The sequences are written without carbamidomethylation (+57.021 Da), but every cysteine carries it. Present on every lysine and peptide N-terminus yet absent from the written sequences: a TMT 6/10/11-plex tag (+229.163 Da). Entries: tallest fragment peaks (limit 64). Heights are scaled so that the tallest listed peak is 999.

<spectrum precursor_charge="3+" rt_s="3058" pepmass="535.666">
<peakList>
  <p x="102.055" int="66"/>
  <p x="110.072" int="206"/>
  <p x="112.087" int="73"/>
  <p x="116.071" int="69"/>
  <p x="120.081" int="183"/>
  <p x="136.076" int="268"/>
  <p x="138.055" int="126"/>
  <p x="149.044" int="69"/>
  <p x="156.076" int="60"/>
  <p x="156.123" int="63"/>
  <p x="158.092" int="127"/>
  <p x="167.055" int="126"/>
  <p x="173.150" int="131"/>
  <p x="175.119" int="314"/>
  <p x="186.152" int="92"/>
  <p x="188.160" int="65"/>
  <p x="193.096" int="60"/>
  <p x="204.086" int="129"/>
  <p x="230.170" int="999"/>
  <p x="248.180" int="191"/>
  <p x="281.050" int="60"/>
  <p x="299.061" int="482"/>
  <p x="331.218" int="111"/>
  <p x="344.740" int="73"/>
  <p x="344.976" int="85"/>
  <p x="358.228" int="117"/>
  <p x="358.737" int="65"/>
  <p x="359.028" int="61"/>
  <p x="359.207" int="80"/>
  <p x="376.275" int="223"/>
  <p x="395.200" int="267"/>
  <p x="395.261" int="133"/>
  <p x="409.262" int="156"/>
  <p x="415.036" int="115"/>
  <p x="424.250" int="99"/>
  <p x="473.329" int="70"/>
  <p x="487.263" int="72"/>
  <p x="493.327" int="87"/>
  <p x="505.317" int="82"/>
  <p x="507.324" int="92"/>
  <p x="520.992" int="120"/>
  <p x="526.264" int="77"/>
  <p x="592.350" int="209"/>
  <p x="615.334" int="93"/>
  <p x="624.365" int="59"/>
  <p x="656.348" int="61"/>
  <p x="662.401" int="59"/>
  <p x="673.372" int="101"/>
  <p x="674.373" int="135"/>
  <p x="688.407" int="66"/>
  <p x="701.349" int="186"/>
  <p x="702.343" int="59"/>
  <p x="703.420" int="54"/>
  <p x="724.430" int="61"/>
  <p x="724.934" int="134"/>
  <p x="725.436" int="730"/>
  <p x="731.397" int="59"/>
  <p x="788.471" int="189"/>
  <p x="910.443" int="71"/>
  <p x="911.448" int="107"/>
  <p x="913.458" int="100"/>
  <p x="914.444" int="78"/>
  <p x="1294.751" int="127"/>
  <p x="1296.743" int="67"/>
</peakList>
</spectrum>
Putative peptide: EKTPVSEK
Assignment confidence: strong
Modified residues: only the fixed ones
Chemical formula: C63[13C]12H128N13[15N]3O21
Calculated mass: 1603.9754 Da
Share of listed intensity explained: 25%
Bond coverage: 5 of 7
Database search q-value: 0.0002
Specificity: one end was not made by the enzyme
Fragment assignments: 376.275 y1+ +K | 505.317 y2+ +E | 592.350 y3+ +S | 788.471 y5+ +PV | 358.737 b2++ +EK | 409.262 b3++ +T | 507.324 b5++ +PV | 331.218 a1+ | 102.055 E immonium | 230.170 intact tag

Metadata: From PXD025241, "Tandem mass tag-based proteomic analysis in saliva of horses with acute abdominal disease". Derived from Equus caballus. Conditions of this sample: material: saliva; mixed conditions: acute abdominal disease and healthy horses with pooled internal standard. Protein digestion was performed with trypsin. Acquired on Q Exactive Plus.